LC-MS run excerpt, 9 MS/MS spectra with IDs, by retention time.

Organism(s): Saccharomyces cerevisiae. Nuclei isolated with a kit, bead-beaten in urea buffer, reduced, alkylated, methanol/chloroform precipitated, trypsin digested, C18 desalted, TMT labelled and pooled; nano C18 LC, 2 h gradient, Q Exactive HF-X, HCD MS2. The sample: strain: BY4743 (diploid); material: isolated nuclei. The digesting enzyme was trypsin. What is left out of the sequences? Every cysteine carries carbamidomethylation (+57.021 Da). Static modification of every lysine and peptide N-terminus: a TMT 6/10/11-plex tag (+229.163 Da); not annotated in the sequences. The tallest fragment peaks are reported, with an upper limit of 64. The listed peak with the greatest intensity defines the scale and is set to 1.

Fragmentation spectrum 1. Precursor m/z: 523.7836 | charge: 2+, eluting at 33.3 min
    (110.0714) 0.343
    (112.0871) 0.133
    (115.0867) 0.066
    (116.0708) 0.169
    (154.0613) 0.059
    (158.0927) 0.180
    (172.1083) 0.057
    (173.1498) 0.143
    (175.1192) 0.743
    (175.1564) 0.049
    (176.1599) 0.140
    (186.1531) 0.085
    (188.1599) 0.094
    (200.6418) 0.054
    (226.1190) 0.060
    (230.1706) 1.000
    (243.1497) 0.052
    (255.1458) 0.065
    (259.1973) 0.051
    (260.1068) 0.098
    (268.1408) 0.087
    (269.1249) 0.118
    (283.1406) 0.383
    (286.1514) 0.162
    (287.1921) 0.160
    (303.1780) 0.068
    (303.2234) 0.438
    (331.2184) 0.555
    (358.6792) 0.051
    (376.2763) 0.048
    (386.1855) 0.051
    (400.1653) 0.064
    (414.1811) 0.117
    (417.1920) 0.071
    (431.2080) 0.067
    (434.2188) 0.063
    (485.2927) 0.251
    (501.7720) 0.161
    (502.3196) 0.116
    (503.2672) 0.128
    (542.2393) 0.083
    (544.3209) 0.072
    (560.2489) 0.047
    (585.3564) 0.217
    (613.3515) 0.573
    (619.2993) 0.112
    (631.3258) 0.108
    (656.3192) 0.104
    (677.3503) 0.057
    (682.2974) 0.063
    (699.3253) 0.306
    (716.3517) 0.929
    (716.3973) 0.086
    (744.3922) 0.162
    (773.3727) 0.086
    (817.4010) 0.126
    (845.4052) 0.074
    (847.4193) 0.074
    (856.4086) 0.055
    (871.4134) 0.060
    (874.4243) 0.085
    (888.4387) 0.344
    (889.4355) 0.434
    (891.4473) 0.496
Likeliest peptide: TPGQMQR
Conf.: 99%
Chemical formula: C40[13C]4H76N13[15N]O13S | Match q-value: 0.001 | Neutral mass: 1045.553 Da
Peak identities: 112.0871 -> immonium R-NH3; 158.0927 -> y1-NH3; 175.1192 -> y1; 230.1706 -> intact tag; 260.1068 -> internal-QM; 283.1406 -> internal-PGQ; 286.1514 -> y2-NH3; 303.1780 -> y2; 303.2234 -> a1; 331.2184 -> b1; 358.6792 -> y6++; 414.1811 -> internal-PGQM; 417.1920 -> y3-NH3; 434.2188 -> y3; 485.2927 -> b3; 542.2393 -> internal-PGQMQ; 585.3564 -> a4; 613.3515 -> b4; 619.2993 -> y5; 699.3253 -> y6-NH3; 716.3517 -> y6; 716.3973 -> a5; 744.3922 -> b5

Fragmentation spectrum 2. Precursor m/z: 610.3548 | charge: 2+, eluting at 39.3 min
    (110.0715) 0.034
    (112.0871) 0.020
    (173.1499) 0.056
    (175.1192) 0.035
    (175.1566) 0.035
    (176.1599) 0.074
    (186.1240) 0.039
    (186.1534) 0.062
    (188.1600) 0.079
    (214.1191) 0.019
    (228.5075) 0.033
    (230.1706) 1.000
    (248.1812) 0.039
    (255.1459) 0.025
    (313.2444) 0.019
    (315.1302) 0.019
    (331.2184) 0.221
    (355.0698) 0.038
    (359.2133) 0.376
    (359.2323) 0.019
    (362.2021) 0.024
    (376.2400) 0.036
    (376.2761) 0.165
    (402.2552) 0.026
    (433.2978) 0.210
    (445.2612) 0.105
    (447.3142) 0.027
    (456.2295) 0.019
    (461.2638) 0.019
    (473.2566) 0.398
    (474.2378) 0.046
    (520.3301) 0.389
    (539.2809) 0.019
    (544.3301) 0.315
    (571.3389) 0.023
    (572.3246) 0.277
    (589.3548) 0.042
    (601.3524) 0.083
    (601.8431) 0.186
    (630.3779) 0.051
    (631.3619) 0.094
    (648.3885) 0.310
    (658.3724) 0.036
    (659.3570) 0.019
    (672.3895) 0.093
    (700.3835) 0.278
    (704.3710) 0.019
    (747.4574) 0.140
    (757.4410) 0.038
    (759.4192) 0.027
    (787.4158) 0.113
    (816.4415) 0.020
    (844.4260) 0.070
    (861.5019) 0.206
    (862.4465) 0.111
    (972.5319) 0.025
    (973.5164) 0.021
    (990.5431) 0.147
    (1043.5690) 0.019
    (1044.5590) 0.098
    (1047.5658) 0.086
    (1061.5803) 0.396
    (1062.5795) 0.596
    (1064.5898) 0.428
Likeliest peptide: ENVQSGK
Conf.: 99%
Chemical formula: C46[13C]8H92N12[15N]2O17 | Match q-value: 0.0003 | Neutral mass: 1218.695 Da
Peak identities: 186.1240 -> internal-NV-CO; 214.1191 -> internal-NV; 230.1706 -> intact tag; 331.2184 -> a1; 359.2133 -> b1; 376.2761 -> y1; 433.2978 -> y2; 445.2612 -> a2; 456.2295 -> b2-NH3; 473.2566 -> b2; 520.3301 -> y3; 544.3301 -> a3; 572.3246 -> b3; 601.3524 -> parent-H2O++; 601.8431 -> parent-NH3++; 630.3779 -> y4-H2O; 631.3619 -> y4-NH3; 648.3885 -> y4; 672.3895 -> a4; 700.3835 -> b4; 747.4574 -> y5; 759.4192 -> a5; 787.4158 -> b5; 861.5019 -> y6

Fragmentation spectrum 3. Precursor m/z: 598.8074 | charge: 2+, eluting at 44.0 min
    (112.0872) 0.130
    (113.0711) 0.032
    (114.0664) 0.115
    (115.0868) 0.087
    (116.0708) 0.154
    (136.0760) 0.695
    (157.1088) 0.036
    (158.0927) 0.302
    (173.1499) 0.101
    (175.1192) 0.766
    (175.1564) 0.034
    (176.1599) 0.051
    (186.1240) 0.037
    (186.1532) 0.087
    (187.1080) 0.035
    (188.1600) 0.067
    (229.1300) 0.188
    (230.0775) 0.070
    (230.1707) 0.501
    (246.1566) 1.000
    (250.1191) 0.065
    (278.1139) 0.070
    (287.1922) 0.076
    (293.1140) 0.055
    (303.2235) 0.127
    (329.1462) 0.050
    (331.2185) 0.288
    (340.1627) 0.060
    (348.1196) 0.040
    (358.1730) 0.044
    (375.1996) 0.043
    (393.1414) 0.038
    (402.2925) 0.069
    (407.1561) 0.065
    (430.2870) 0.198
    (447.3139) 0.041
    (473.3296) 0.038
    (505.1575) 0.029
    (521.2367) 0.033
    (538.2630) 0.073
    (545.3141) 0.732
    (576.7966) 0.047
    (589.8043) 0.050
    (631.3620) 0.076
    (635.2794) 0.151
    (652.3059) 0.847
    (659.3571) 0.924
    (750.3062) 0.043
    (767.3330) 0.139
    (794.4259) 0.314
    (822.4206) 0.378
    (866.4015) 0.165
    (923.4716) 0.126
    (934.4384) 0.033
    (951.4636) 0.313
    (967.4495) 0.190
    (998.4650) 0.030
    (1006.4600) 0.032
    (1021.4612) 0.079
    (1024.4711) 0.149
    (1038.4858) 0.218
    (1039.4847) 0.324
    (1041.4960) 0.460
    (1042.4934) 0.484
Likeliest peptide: TVDNYEAR
Conf.: 99%
Chemical formula: C48[13C]4H82N13[15N]O18 | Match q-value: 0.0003 | Neutral mass: 1195.600 Da
Peak identities: 112.0872 -> immonium R-NH3; 136.0760 -> immonium Y; 157.1088 -> y1-H2O; 158.0927 -> y1-NH3; 175.1192 -> y1; 229.1300 -> y2-NH3; 230.0775 -> internal-DN; 230.1707 -> intact tag; 246.1566 -> y2; 250.1191 -> internal-NY-CO; 278.1139 -> internal-NY; 293.1140 -> internal-YE; 303.2235 -> a1; 329.1462 -> internal-VDN; 331.2185 -> b1; 358.1730 -> y3-NH3; 375.1996 -> y3; 393.1414 -> internal-DNY; 402.2925 -> a2; 407.1561 -> internal-NYE; 430.2870 -> b2; 521.2367 -> y4-NH3; 538.2630 -> y4; 545.3141 -> b3; 589.8043 -> parent-H2O++; 631.3620 -> a4; 635.2794 -> y5-NH3; 652.3059 -> y5; 659.3571 -> b4; 750.3062 -> y6-NH3; 767.3330 -> y6; 794.4259 -> a5; 822.4206 -> b5; 866.4015 -> y7; 923.4716 -> a6; 934.4384 -> b6-NH3; 951.4636 -> b6

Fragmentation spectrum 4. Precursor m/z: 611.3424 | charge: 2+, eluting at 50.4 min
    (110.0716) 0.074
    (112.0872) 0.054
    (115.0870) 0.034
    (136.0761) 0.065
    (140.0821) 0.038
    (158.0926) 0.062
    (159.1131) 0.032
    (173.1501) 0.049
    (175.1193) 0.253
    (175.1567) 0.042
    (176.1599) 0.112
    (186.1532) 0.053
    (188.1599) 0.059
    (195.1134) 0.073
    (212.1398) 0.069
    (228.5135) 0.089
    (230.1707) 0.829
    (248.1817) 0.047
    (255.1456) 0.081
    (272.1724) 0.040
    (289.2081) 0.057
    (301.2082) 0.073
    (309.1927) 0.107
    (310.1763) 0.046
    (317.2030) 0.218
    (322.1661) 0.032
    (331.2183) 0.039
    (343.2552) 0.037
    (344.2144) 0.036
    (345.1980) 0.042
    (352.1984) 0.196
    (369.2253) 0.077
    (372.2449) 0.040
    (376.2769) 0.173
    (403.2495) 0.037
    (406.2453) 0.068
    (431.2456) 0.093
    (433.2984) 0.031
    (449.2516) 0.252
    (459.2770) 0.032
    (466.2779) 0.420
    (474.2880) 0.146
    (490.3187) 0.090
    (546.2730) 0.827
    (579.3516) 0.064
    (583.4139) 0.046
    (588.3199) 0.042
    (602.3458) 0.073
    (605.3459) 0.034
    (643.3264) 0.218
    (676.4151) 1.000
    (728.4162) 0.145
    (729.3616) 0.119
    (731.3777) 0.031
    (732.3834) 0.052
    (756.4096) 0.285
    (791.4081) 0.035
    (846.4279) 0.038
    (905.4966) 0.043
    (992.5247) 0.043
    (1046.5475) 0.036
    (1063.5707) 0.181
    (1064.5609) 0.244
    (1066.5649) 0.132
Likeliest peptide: SNDPIPPPR
Conf.: 99%
Chemical formula: C51[13C]4H89N14[15N]O16 | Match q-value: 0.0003 | Neutral mass: 1220.670 Da
Peak identities: 112.0872 -> immonium R-NH3; 158.0926 -> y1-NH3; 175.1193 -> y1; 195.1134 -> internal-PP; 230.1707 -> intact tag; 255.1456 -> y2-NH3; 272.1724 -> y2; 289.2081 -> a1; 317.2030 -> b1; 352.1984 -> y3-NH3; 369.2253 -> y3; 403.2495 -> a2; 431.2456 -> b2; 449.2516 -> y4-NH3; 466.2779 -> y4; 546.2730 -> b3; 643.3264 -> b4; 676.4151 -> y6; 728.4162 -> a5; 756.4096 -> b5

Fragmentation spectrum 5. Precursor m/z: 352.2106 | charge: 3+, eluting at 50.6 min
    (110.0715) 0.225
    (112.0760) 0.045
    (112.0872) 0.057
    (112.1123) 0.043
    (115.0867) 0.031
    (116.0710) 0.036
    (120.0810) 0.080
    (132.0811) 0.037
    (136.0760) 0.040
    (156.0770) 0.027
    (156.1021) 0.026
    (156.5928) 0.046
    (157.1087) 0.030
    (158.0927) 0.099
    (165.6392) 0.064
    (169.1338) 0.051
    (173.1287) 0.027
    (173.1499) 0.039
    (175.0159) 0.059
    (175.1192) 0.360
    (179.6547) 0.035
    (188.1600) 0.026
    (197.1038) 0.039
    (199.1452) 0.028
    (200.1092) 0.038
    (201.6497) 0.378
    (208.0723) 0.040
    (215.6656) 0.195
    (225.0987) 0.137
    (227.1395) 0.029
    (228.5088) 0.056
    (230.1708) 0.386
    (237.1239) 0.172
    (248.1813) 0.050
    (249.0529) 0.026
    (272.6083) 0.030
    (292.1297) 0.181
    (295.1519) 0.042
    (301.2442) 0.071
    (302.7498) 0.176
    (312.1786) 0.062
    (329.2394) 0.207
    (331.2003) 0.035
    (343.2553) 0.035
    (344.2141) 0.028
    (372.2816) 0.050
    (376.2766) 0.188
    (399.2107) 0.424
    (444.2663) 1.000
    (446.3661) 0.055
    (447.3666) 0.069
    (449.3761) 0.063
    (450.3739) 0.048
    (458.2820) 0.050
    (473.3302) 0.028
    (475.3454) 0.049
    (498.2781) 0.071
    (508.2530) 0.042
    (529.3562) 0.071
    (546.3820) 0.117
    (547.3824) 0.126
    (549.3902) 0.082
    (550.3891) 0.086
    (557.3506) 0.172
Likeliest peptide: VDLVSHR
Conf.: 95%
Chemical formula: C43[13C]4H80N13[15N]O13 | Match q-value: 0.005 | Neutral mass: 1053.610 Da
Peak identities: 110.0715 -> immonium H; 112.0872 -> immonium R-NH3; 156.5928 -> y2++; 157.1087 -> y1-H2O; 158.0927 -> y1-NH3; 175.1192 -> y1; 197.1038 -> internal-SH-CO; 200.1092 -> y3++; 225.0987 -> internal-SH; 230.1708 -> intact tag; 295.1519 -> y2-NH3; 301.2442 -> a1; 312.1786 -> y2; 329.2394 -> b1; 399.2107 -> y3; 444.2663 -> b2; 498.2781 -> y4; 529.3562 -> a3; 557.3506 -> b3

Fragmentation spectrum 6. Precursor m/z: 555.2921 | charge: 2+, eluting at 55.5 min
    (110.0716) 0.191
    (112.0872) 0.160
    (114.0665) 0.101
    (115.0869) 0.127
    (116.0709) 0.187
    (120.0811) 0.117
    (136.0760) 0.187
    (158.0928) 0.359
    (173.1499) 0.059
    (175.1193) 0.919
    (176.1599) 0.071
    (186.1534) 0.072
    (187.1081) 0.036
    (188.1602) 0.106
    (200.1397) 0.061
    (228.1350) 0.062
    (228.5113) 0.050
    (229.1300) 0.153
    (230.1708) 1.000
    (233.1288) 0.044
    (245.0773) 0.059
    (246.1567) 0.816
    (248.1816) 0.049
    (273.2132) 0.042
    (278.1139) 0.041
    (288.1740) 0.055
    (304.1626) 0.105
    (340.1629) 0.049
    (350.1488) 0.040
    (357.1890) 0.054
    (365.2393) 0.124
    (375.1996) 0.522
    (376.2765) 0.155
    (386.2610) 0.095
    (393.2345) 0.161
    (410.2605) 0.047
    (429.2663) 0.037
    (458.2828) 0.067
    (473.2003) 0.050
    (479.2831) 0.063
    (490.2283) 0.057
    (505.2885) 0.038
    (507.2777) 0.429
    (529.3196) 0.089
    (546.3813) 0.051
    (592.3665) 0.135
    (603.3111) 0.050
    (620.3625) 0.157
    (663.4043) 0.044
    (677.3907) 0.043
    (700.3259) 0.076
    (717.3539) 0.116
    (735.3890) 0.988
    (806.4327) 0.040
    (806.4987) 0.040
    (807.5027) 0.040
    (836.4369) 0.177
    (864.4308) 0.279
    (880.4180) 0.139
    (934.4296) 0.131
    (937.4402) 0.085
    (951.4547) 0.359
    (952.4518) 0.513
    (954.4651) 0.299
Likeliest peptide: YNLDEAR
Conf.: 99%
Chemical formula: C45[13C]4H77N12[15N]O16 | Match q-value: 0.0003 | Neutral mass: 1108.570 Da
Peak identities: 112.0872 -> immonium R-NH3; 136.0760 -> immonium Y; 158.0928 -> y1-NH3; 175.1193 -> y1; 200.1397 -> internal-NL-CO; 228.1350 -> internal-NL; 229.1300 -> y2-NH3; 230.1708 -> intact tag; 245.0773 -> internal-DE; 246.1567 -> y2; 357.1890 -> y3-H2O; 365.2393 -> a1; 375.1996 -> y3; 393.2345 -> b1; 473.2003 -> y4-NH3; 479.2831 -> a2; 490.2283 -> y4; 507.2777 -> b2; 592.3665 -> a3; 603.3111 -> y5; 620.3625 -> b3; 700.3259 -> y6-NH3; 717.3539 -> y6; 735.3890 -> b4; 836.4369 -> a5; 864.4308 -> b5

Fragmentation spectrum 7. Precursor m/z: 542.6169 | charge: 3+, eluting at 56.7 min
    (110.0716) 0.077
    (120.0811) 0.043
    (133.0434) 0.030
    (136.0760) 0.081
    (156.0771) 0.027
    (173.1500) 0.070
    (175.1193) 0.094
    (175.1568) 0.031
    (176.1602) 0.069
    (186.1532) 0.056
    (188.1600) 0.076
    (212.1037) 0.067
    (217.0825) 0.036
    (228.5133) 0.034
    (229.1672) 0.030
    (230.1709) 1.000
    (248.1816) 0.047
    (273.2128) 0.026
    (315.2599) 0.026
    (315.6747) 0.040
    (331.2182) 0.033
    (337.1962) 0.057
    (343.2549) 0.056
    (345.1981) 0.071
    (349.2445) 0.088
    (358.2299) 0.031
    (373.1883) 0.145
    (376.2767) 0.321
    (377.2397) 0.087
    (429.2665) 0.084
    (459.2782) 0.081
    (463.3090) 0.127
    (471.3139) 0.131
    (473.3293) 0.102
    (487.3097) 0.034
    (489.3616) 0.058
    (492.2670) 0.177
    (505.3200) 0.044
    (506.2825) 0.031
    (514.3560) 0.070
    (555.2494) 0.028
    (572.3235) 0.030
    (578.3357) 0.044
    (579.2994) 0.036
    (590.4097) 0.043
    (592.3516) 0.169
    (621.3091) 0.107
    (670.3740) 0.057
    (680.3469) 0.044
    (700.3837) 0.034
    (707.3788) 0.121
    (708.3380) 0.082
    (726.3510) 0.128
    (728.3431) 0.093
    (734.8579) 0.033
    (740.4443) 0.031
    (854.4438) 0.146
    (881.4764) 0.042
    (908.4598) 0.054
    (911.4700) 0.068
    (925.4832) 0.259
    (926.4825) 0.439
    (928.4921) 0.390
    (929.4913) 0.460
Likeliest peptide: ERDDMCTLK
Conf.: 90%
Chemical formula: C61[13C]8H118N16[15N]2O22S2 | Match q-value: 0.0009 | Neutral mass: 1624.829 Da
Peak identities: 133.0434 -> immonium C(cam); 230.1709 -> intact tag; 315.6747 -> b3++; 331.2182 -> a1; 373.1883 -> b4++; 376.2767 -> y1; 489.3616 -> y2; 590.4097 -> y3; 728.3431 -> b4-NH3; 881.4764 -> y5

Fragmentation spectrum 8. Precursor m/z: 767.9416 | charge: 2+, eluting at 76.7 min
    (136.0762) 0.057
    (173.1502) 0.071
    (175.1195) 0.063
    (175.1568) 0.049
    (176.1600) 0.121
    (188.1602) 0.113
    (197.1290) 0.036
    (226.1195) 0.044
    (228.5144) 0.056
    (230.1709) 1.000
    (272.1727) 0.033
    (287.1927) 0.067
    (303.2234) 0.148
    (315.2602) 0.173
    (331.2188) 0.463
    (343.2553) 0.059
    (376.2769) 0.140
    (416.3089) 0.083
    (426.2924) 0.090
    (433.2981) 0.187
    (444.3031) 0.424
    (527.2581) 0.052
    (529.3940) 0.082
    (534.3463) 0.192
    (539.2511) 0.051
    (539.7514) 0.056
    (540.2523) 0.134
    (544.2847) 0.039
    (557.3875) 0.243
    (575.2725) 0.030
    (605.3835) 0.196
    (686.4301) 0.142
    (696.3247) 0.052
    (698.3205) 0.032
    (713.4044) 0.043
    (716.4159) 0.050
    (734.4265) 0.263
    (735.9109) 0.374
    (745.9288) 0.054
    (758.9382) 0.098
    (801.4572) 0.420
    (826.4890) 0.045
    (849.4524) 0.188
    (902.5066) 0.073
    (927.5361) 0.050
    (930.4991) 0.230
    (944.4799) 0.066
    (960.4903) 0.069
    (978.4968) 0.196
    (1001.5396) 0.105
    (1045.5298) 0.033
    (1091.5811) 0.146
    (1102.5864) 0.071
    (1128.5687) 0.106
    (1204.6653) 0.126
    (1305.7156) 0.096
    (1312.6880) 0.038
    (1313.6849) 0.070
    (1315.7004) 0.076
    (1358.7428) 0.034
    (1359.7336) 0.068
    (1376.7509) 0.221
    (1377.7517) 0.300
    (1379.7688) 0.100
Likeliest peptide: TLIEDEATGK
Conf.: 99%
Chemical formula: C61[13C]8H117N13[15N]2O23 | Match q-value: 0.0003 | Neutral mass: 1533.869 Da
Peak identities: 230.1709 -> intact tag; 303.2234 -> a1; 331.2188 -> b1; 376.2769 -> y1; 416.3089 -> a2; 426.2924 -> b2-H2O; 433.2981 -> y2; 444.3031 -> b2; 529.3940 -> a3; 534.3463 -> y3; 557.3875 -> b3; 605.3835 -> y4; 686.4301 -> b4; 716.4159 -> y5-H2O; 734.4265 -> y5; 758.9382 -> parent-H2O++; 801.4572 -> b5; 849.4524 -> y6; 902.5066 -> a6; 930.4991 -> b6; 960.4903 -> y7-H2O; 978.4968 -> y7; 1001.5396 -> b7; 1091.5811 -> y8; 1102.5864 -> b8; 1204.6653 -> y9

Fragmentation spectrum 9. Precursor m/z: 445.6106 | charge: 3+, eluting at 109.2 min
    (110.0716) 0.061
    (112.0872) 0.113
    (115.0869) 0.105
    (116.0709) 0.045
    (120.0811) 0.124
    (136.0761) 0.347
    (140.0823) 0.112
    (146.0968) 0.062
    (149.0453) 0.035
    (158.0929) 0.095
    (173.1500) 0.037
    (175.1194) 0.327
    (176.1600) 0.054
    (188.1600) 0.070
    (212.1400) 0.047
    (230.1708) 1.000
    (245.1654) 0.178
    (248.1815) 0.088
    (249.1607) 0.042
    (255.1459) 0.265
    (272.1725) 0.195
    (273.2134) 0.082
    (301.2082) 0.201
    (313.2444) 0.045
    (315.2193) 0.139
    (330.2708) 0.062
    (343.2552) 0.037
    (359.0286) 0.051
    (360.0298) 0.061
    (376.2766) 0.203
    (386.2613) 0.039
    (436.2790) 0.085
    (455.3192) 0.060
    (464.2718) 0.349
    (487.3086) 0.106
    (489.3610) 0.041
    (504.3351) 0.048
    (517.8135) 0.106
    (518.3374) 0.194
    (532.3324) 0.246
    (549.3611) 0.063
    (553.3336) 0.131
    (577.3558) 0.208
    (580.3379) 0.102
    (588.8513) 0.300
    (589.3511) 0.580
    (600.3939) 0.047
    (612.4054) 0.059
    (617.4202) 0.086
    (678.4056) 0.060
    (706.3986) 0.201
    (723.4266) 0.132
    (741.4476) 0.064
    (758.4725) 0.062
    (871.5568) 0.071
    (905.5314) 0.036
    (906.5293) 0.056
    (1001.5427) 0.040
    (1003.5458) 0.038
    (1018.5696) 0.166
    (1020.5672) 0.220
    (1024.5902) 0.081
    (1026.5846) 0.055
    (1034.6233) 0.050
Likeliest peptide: AYLEKPR
Conf.: 99%
Chemical formula: C56[13C]8H105N13[15N]2O15 | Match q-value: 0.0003 | Neutral mass: 1333.810 Da
Peak identities: 112.0872 -> immonium R-NH3; 136.0761 -> immonium Y; 158.0929 -> y1-NH3; 175.1194 -> y1; 230.1708 -> intact tag; 255.1459 -> y2-NH3; 272.1725 -> y2; 273.2134 -> a1; 301.2082 -> b1; 315.2193 -> y3++; 436.2790 -> y5++; 464.2718 -> b2; 517.8135 -> y6++; 532.3324 -> b5++; 549.3611 -> a3; 577.3558 -> b3; 600.3939 -> internal-LEK; 612.4054 -> y3-NH3; 678.4056 -> a4; 706.3986 -> b4; 741.4476 -> y4-NH3; 758.4725 -> y4; 871.5568 -> y5; 1034.6233 -> y6